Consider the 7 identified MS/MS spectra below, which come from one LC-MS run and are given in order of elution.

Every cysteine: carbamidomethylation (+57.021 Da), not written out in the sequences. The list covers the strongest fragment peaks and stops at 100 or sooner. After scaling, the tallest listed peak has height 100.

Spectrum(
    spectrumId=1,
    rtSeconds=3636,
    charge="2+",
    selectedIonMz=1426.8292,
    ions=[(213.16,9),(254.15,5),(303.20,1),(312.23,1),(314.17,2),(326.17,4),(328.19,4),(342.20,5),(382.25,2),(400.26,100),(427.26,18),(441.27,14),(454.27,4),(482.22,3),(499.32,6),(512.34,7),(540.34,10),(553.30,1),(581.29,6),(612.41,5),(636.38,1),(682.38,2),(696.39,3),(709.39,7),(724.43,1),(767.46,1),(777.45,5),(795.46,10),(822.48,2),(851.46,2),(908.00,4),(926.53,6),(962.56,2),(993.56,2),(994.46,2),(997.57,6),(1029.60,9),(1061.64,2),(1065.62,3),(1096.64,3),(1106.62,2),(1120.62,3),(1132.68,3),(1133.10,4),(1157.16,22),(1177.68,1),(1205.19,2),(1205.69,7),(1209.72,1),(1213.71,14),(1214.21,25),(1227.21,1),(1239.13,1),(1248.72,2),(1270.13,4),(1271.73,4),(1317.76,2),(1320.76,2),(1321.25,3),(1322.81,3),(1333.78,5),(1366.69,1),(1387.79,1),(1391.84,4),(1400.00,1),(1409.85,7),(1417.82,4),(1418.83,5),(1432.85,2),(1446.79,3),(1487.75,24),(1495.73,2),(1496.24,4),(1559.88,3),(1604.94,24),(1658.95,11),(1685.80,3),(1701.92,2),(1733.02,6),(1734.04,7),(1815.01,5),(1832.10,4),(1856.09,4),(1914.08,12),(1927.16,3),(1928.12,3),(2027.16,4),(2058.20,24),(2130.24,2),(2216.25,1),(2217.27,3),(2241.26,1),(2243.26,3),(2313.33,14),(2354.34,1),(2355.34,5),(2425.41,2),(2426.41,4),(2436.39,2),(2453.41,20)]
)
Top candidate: LVVDLPSAPEVKPGQLLVAGQELVPGVK
Probability correct: 0.99
Calculated mass: 2851.6423 Da | Order not shown by the fragments: L1-V2, P9-E10, P13-Q15, G20-E22, G26-K28
Fragment matches: 303.20: y3+ +GVK, 400.26: y4+ +P, 499.32: y5+ +V, 612.41: y6+ +L, 926.53: y9+ +GQE, 997.57: y10+ +A, 1096.64: y11+ +V, 1209.72: y12+ +L, 1322.81: y13+ +L, 1604.94: y16+ +PGQ, 1733.02: y17+ +K, 1832.10: y18+ +V, 2058.20: y20+ +PE, 1029.60: y20++, 2216.25: y22+ +SA, 2313.33: y23+ +P, 1157.16: y23++, 2426.41: y24+ +L, 1213.71: y24++, 1320.76: y26++ +VD, 213.16: b2+ +LV, 312.23: b3+ +V, 427.26: b4+ +D, 540.34: b5+ +L, 724.43: b7+ +PS, 795.46: b8+ +A, 1120.62: b11+ +PEV, 1248.72: b12+ +K, 822.48: b16++, 1856.09: b18+ +LV, 2241.26: b22+, 2354.34: b23+ +L, 1177.68: b23++, 2453.41: b24+ +V, 1227.21: b24++, 382.25: y4-H2O+, 1432.85: y14-H2O+, 1205.19: y24-NH3++, 777.45: b8-H2O+, 2436.39: b24-NH3+, 512.34: a5+, 767.46: a8+, 2425.41: a24+, 1417.82: precursor-H2O++, 254.15: int(VPG), 314.17: int(VVD), 326.17: int(DLP), 328.19: int(VDL), 342.20: int(ELV), 454.27: int(PEVK), 482.22: int(PSAPE), 581.29: int(PSAPEV), 1214.21: y24++ isotope, 1321.25: y26++ isotope, 2217.27: y22+ isotope

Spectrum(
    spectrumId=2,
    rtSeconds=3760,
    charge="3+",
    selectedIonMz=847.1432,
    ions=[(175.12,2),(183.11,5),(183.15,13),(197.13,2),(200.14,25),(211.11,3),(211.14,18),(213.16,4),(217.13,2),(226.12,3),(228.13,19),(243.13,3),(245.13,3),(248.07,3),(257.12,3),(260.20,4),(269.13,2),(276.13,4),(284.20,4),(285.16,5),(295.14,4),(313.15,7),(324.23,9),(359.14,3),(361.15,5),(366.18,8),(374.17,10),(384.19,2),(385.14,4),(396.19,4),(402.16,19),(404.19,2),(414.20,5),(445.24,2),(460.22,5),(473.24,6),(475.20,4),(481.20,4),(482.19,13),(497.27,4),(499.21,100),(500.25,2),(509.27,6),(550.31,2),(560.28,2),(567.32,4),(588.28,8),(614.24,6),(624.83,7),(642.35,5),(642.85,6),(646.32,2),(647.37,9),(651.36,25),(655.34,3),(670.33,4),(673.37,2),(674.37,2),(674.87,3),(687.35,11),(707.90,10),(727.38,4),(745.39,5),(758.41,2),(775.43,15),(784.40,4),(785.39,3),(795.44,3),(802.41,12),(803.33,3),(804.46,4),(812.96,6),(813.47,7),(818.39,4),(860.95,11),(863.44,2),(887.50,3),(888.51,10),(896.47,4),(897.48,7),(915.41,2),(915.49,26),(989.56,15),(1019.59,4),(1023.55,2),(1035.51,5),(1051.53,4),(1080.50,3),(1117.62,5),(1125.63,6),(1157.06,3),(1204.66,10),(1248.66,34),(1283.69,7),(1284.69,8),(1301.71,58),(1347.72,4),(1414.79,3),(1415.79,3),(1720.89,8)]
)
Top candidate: ELFQQVGIPILPSQTIQNTTALK
Probability correct: 0.99
Calculated mass: 2538.4057 Da | Order not shown by the fragments: E1-L2, F3-Q5, P9-I10, N18-A21, L22-K23
Fragment matches: 260.20: y2+ +LK, 647.37: y6+, 775.43: y7+ +Q, 888.51: y8+ +I, 989.56: y9+ +T, 1117.62: y10+ +Q, 1204.66: y11+ +S, 1301.71: y12+ +P, 651.36: y12++, 1414.79: y13+ +L, 707.90: y13++, 812.96: y15++ +PI, 243.13: b2+ +EL, 646.32: b5+ +FQQ, 745.39: b6+ +V, 802.41: b7+ +G, 915.49: b8+ +I, 1125.63: b10+ +PI, 758.41: y7-NH3+, 550.31: y10-H2O++, 1283.69: y12-H2O+, 642.35: y12-H2O++, 804.46: y15-NH3++, 500.25: b4-H2O+, 727.38: b6-H2O+, 784.40: b7-H2O+, 897.48: b8-H2O+, 887.50: a8+, 295.14: int(PSQ-H2O), 313.15: int(PSQ), 324.23: int(IPI), 404.19: int(FQQ), 414.20: int(PSQT), 655.34: int(PSQTIQ), 642.85: y12-H2O++ isotope, 813.47: y15++ isotope, 1284.69: y12-H2O+ isotope, 1415.79: y13+ isotope
Looks chimeric with: NLGWDYAPFEVPQEVLDYTRK (3+, m/z 847.42): 228.13: b2+, 285.16: b3+, 567.32: y4+, 795.44: y6+, 1023.55: y8+, 1248.66: y10+, 1720.89: y14+

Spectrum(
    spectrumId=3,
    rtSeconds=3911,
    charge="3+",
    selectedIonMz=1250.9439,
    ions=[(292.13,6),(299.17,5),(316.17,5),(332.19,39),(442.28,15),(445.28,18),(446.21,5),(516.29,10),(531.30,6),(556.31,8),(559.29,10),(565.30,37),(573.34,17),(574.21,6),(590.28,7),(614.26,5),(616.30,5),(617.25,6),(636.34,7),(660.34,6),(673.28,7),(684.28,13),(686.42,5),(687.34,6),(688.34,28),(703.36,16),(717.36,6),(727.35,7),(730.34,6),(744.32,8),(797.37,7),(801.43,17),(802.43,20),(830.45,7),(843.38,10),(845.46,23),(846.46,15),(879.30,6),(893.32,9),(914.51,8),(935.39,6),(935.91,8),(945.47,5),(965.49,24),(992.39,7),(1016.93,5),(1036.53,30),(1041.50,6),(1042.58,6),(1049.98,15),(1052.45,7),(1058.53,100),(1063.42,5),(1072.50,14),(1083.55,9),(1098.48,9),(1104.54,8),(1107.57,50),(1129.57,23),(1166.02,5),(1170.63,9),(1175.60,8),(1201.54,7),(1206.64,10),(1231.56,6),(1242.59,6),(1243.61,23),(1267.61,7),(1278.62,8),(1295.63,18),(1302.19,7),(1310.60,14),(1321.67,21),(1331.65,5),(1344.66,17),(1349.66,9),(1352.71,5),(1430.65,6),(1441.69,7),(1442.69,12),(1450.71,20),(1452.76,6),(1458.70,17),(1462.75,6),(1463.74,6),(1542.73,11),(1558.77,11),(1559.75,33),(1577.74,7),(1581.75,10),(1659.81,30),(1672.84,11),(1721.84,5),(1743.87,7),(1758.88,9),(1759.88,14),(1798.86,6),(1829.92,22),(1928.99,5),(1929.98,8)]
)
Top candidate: MIASGVTGIDFWAINTDSQALTNTNAPDCIQIGQK
Probability correct: 0.99
Calculated mass: 3749.8029 Da | Order not shown by the fragments: M1-A3, S4-V6, F11-W12, N15-Q19, P27-D28, G33-K35
Fragment matches: 332.19: y3+ +GQK, 445.28: y4+ +I, 573.34: y5+ +Q, 686.42: y6+ +I, 846.46: y7+ +C, 1058.53: y9+ +PD, 1129.57: y10+ +A, 1243.61: y11+ +N, 1344.66: y12+ +T, 1458.70: y13+ +N, 1559.75: y14+ +T, 1672.84: y15+ +L, 1743.87: y16+ +A, 316.17: b3+ +MIA, 559.29: b6+ +SGV, 660.34: b7+ +T, 717.36: b8+ +G, 830.45: b9+ +I, 945.47: b10+ +D, 1278.62: b12+ +FW, 1349.66: b13+ +A, 1462.75: b14+ +I, 556.31: y5-NH3+, 1041.50: y9-NH3+, 1441.69: y13-NH3+, 1542.73: y14-NH3+, 1331.65: b13-H2O+, 1558.77: b15-H2O+, 1659.81: b16-H2O+, 531.30: a6+, 1321.67: a13+, 299.17: int(AIN), 614.26: int(PDCIQ), 1442.69: y13-NH3+ isotope

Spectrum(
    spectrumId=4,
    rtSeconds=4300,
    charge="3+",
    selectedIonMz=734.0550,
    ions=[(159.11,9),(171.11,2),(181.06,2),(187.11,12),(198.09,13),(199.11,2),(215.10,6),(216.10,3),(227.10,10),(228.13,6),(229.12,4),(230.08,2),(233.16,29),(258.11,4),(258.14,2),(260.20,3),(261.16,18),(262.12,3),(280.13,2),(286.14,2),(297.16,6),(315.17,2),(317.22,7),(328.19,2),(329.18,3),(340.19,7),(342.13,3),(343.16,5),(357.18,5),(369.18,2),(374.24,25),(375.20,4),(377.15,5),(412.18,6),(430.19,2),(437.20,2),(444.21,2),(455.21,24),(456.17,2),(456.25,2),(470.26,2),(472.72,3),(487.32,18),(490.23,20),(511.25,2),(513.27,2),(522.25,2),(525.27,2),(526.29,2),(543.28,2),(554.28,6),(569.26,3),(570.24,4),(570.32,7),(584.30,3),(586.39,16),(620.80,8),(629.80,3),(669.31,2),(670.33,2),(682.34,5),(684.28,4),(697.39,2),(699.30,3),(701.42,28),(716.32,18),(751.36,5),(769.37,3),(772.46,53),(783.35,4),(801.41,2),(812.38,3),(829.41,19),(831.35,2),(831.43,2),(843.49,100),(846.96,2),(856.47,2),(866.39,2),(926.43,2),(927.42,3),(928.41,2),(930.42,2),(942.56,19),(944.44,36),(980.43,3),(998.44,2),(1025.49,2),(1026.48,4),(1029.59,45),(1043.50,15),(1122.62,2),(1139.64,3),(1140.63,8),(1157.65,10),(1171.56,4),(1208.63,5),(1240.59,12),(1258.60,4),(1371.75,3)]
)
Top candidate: LFNDPEIDVQSVAADVIGGLK
Probability correct: 0.99
Calculated mass: 2199.1423 Da | Order not shown by the fragments: L1-F2, P5-E6, L20-K21
Fragment matches: 260.20: y2+ +LK, 317.22: y3+ +G, 159.11: y3++, 374.24: y4+ +G, 487.32: y5+ +I, 586.39: y6+ +V, 701.42: y7+ +D, 772.46: y8+ +A, 843.49: y9+ +A, 942.56: y10+ +V, 1029.59: y11+ +S, 1157.65: y12+ +Q, 1371.75: y14+ +DV, 261.16: b2+ +LF, 375.20: b3+ +N, 490.23: b4+ +D, 716.32: b6+ +PE, 829.41: b7+ +I, 944.44: b8+ +D, 1043.50: b9+ +V, 1171.56: b10+ +Q, 1258.60: b11+ +S, 1139.64: y12-H2O+, 1140.63: y12-NH3+, 570.32: y12-H2O++, 846.96: y17-H2O++, 699.30: b6-NH3+, 812.38: b7-NH3+, 926.43: b8-H2O+, 927.42: b8-NH3+, 1025.49: b9-H2O+, 1026.48: b9-NH3+, 1240.59: b11-H2O+, 233.16: a2+, 801.41: a7+, 171.11: int(VA), 187.11: int(SV), 198.09: int(QS-H2O), 199.11: int(PE-CO), 215.10: int(DV), 216.10: int(QS), 227.10: int(PE), 228.13: int(VQ), 229.12: int(ID), 230.08: int(ND), 258.11: int(AAD), 258.14: int(SVA), 262.12: int(FN), 286.14: int(ADV), 297.16: int(VQS-H2O), 315.17: int(VQS), 328.19: int(IDV), 329.18: int(SVAA), 340.19: int(PEI), 342.13: int(DPE), 343.16: int(DVQ), 357.18: int(VAAD), 377.15: int(FND), 430.19: int(DVQS), 455.21: int(DPEI), 456.17: int(NDPE), 456.25: int(IDVQ), 554.28: int(PEIDV), 682.34: int(PEIDVQ)

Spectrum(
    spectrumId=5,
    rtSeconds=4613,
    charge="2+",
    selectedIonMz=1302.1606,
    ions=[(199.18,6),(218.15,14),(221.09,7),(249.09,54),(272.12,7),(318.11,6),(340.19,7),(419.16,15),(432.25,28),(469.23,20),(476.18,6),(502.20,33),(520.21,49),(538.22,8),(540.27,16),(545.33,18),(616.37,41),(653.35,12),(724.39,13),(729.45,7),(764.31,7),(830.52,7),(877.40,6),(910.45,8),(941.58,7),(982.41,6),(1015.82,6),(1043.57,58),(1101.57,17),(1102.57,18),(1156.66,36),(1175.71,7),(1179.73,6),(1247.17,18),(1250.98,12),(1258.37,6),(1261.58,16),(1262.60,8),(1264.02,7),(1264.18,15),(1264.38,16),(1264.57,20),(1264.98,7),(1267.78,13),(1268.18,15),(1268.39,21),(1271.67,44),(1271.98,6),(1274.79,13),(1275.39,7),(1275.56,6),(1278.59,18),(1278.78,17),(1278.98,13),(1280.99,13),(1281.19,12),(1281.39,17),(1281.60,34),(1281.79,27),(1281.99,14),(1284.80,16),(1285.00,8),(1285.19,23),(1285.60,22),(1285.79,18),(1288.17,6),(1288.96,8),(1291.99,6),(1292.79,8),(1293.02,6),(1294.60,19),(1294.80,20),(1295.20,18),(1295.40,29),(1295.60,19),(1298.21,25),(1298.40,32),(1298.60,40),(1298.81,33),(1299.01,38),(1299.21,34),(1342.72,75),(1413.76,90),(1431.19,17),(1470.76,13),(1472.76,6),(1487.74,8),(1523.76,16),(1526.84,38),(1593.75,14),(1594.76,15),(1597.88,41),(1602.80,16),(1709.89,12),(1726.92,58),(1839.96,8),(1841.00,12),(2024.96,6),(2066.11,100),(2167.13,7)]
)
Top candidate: M[Oxidation]TSTTPEIEALAADIGEQIAIDVAK
Probability correct: 0.99
Calculated mass: 2602.3048 Da | Order not shown by the fragments: M1-T2, S3-T4, P6-E7, G16-Q18, D22-V23, A24-K25
Fragment matches: 218.15: y2+ +AK, 432.25: y4+ +DV, 545.33: y5+ +I, 616.37: y6+ +A, 729.45: y7+ +I, 1043.57: y10+ +GEQ, 1156.66: y11+ +I, 1271.67: y12+ +D, 1342.72: y13+ +A, 1413.76: y14+ +A, 1526.84: y15+ +L, 1597.88: y16+ +A, 1726.92: y17+ +E, 2066.11: y20+ +PEI, 2167.13: y21+ +T, 249.09: b2+ +M[Oxidation]T, 538.22: b5+ +STT, 764.31: b7+ +PE, 877.40: b8+ +I, 1709.89: y17-NH3+, 272.12: b3-CH4SO+, 318.11: b3-H2O+, 419.16: b4-H2O+, 520.21: b5-H2O+, 221.09: a2+, 340.19: int(PEI), 469.23: int(PEIE), 540.27: int(PEIEA), 653.35: int(PEIEAL)

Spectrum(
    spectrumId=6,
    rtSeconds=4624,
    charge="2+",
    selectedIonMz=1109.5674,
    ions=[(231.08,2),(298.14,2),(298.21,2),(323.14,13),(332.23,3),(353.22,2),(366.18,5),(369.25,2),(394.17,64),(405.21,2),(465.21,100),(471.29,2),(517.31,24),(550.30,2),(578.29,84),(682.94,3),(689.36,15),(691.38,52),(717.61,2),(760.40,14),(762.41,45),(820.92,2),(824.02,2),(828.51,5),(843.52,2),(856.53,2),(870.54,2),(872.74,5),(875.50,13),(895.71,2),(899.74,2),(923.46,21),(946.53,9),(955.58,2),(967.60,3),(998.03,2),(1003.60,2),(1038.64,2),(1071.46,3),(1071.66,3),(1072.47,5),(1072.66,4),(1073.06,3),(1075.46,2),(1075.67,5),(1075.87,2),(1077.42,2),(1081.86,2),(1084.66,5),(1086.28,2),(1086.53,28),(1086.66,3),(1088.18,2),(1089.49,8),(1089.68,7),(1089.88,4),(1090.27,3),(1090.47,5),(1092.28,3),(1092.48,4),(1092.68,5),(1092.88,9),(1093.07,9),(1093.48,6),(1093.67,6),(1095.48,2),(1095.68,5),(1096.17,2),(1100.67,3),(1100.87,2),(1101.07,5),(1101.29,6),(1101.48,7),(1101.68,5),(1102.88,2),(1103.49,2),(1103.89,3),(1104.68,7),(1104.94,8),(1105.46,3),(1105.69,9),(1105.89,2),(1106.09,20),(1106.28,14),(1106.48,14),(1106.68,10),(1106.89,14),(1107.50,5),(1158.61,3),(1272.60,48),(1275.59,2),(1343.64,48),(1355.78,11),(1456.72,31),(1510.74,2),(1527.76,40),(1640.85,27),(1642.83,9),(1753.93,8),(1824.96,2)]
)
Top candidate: [Gln->pyro-Glu]-QNPAALLALAWYYAGDGQGKK
Probability correct: 0.99
Calculated mass: 2217.1219 Da | Order not shown by the fragments: Q1-P3, G15-D16, G17-Q18, G19-K21
Fragment matches: 332.23: y3+ +GKK, 517.31: y5+ +GQ, 689.36: y7+ +GD, 760.40: y8+ +A, 923.46: y9+ +Y, 1086.53: y10+ +Y, 1272.60: y11+ +W, 1343.64: y12+ +A, 1456.72: y13+ +L, 1527.76: y14+ +A, 1640.85: y15+ +L, 820.92: y15++, 1753.93: y16+ +L, 1824.96: y17+ +A, 323.14: b3+ +[Gln->pyro-Glu]-QNP, 394.17: b4+ +A, 465.21: b5+ +A, 578.29: b6+ +L, 691.38: b7+ +L, 762.41: b8+ +A, 875.50: b9+ +L, 946.53: b10+ +A, 1510.74: y14-NH3+, 366.18: a4+, 550.30: a6+, 298.21: int(ALL), 353.22: int(PAAL), 369.25: int(AALL)

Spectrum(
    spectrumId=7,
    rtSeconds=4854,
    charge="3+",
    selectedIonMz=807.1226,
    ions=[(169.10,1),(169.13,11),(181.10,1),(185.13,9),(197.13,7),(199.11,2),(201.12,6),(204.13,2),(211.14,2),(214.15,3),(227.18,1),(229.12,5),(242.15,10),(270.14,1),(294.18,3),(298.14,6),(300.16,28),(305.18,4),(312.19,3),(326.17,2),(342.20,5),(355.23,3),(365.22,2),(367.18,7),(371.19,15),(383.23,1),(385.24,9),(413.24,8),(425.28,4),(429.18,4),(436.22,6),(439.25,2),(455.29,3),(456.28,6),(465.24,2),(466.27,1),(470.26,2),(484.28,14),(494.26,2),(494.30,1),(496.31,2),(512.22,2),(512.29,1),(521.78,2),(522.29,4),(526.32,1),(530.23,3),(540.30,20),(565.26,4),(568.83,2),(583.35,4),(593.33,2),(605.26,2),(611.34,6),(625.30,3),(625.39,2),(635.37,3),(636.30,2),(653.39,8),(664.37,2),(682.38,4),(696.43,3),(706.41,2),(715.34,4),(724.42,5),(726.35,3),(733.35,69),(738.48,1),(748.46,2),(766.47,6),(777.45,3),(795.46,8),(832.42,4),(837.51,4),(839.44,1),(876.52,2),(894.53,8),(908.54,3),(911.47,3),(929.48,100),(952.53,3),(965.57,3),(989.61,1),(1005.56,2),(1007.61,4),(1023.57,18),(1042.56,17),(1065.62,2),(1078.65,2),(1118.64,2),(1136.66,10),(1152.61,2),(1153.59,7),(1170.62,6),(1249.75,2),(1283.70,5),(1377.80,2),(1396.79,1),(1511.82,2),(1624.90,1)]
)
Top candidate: LADIAPTILDILQLPVPAEMTGK
Probability correct: 0.99
Calculated mass: 2418.3444 Da | Order not shown by the fragments: L1-A2, P6-T7, G22-K23
Fragment matches: 204.13: y2+ +GK, 305.18: y3+ +T, 436.22: y4+ +M, 565.26: y5+ +E, 636.30: y6+ +A, 733.35: y7+ +P, 367.18: y7++, 832.42: y8+ +V, 929.48: y9+ +P, 465.24: y9++, 1042.56: y10+ +L, 521.78: y10++, 1170.62: y11+ +Q, 1283.70: y12+ +L, 1396.79: y13+ +I, 1511.82: y14+ +D, 1624.90: y15+ +L, 185.13: b2+ +LA, 300.16: b3+ +D, 413.24: b4+ +I, 484.28: b5+ +A, 682.38: b7+ +PT, 795.46: b8+ +I, 908.54: b9+ +L, 1023.57: b10+ +D, 1136.66: b11+ +I, 1249.75: b12+ +L, 1377.80: b13+ +Q, 715.34: y7-H2O+, 911.47: y9-H2O+, 1152.61: y11-H2O+, 1153.59: y11-NH3+, 466.27: b5-H2O+, 664.37: b7-H2O+, 777.45: b8-H2O+, 1005.56: b10-H2O+, 1118.64: b11-H2O+, 385.24: a4+, 456.28: a5+, 169.10: int(AP), 169.13: int(PV-CO), 181.10: int(PT-H2O), 197.13: int(PV), 199.11: int(PT), 201.12: int(DI-CO), 211.14: int(LP), 214.15: int(LQ-CO), 227.18: int(IL), 229.12: int(DI), 242.15: int(LQ), 270.14: int(APT), 294.18: int(PVP), 298.14: int(PAE), 312.19: int(PTI), 342.20: int(ILD), 355.23: int(ILQ), 365.22: int(PVPA), 371.19: int(ADIA), 383.23: int(IAPT), 425.28: int(PTIL), 429.18: int(PAEM), 455.29: int(ILDI), 470.26: int(DILQ), 494.26: int(PVPAE), 530.23: int(PAEMT), 540.30: int(PTILD), 625.30: int(PVPAEM), 653.39: int(PTILDI)

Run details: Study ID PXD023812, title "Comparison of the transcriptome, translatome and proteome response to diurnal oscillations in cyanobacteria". The sample was taken from Synechocystis sp. PCC 6803 substr. GT-I. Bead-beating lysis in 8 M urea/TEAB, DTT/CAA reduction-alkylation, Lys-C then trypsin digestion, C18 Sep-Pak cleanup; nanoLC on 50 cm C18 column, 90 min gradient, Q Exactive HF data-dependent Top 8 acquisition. Recorded for this sample: strain: PCC 6803 substrain GT-I; material: cells; medium: BG-11; setting: turbidostat photobioreactor, artificial day-night light regime, 7% CO2. Enzymatic digestion was performed using trypsin. The instrument in this experiment was Q Exactive HF; ions were fragmented by HCD.